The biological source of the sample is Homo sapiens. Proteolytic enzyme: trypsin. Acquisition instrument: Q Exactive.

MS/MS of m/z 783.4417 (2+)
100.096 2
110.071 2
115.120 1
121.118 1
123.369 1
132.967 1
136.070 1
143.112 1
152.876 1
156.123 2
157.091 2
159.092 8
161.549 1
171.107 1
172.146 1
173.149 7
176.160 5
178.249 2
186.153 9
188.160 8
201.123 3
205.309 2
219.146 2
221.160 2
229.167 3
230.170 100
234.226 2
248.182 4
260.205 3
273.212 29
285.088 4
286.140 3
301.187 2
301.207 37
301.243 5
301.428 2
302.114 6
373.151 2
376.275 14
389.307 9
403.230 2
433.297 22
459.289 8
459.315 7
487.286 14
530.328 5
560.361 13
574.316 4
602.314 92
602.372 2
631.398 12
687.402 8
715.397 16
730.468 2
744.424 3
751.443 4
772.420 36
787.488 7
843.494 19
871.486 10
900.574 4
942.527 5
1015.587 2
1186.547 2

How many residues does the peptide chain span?
Residues: 10.

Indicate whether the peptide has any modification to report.
Yes, report a TMT 6/10/11-plex tag on the N-terminus, oxidation on M9 and a TMT 6/10/11-plex tag on K10.

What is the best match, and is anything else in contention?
{"[TMT6plex]-AWDIGVATM[Oxidation]K[TMT6plex]": "99%"}

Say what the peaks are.
230.170: intact tag | 602.314: b3 | 301.207: b1 | 772.420: b5 | 273.212: a1 | 843.494: a6 | 715.397: b4 | 487.286: b2 | 376.275: y1 | 560.361: y3-CH4SO | 631.398: y4-CH4SO | 871.486: b6 | 687.402: a4 | 159.092: imm(W) | 459.289: a2 | 787.488: y6-CH4SO | 459.315: y2-CH4SO | 302.114: internal WD | 942.527: b7 | 900.574: y7-CH4SO | 751.443: precursor-CH4SO^2 | 574.316: a3 | 286.140: internal DIG | 744.424: a5 | 730.468: y5-CH4SO